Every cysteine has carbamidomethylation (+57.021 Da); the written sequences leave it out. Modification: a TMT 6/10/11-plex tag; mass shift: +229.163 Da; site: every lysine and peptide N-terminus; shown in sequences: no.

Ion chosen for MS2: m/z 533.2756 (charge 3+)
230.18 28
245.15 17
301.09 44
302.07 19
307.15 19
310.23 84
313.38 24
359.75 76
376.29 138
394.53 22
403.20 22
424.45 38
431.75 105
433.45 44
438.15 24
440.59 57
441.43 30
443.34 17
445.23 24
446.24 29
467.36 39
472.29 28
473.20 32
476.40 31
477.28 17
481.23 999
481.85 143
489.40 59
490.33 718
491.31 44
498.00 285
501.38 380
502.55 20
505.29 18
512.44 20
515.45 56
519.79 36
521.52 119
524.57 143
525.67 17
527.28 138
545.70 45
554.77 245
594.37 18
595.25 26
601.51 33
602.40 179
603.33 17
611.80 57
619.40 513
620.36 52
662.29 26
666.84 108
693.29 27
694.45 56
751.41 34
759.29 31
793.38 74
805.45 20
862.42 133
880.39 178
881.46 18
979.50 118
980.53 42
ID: SSEEMSVENK
Reliability: confident, 99%
Mods: only the fixed ones
Monoisotopic mass: 1596.8071 Da
Error: -1.3 ppm
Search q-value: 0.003
Protein: Serine/threonine-protein phosphatase 4 regulatory subunit 1 (PPP4R1, Q8TF05)
Residues: 338-347
Taxon: Homo sapiens
Neutral mass: 1596.805 Da
Order not shown by the fragments: S1-E4
Explained peaks: y1 = 376.29; y2 = 490.33; y3 = 619.40; y3^2 = 310.23; y4^2 = 359.75; y5 = 805.45; y5^2 = 403.20; b4 = 662.29; b5 = 793.38; b6 = 880.39; b7 = 979.50; b8^2 = 554.77; b9^2 = 611.80; y2-H2O = 472.29; y3-NH3 = 602.40; b6-H2O = 862.42; b6-H2O^2 = 431.75; b7-H2O^2 = 481.23; precursor-H2O^3 = 527.28; y2+i = 491.31; y3-NH3+i = 603.33; y3+i = 620.36; b6+i = 881.46; b7+i = 980.53

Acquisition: Sample origin: Homo sapiens. The sample: fraction: 5. The digest was prepared with trypsin. The measurements used Orbitrap Fusion Lumos as the mass spectrometer and CID for fragmentation. Fragment masses are of low resolution, good to about 0.5 m/z.